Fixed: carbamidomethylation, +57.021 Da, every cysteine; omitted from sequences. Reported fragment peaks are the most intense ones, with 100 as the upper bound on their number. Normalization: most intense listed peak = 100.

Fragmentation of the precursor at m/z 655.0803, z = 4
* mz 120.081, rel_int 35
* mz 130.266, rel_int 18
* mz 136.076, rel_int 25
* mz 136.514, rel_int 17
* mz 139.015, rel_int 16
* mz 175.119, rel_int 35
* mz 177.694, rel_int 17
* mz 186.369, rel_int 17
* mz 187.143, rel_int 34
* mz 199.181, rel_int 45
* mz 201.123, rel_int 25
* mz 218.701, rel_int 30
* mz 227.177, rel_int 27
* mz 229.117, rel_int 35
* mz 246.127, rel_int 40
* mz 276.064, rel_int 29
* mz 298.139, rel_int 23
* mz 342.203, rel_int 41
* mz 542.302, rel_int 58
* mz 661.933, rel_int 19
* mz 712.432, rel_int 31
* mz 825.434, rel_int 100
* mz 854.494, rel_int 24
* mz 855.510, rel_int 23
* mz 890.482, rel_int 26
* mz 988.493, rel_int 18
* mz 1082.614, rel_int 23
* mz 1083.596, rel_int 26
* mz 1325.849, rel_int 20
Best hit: IDCIPTHALEQLTHYPWPGNVR - about even, 60%
Labelled peaks:
m/z 825.434: y7+
m/z 542.302: y5+
m/z 175.119: y1+
m/z 229.117: b2+
m/z 201.123: a2+
m/z 136.076: imm(Y)
m/z 988.493: y8+

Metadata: The study covers Candida albicans and Proteus mirabilis HI4320. Proteins were proteolysed with trypsin. The instrument in this experiment was Q Exactive HF.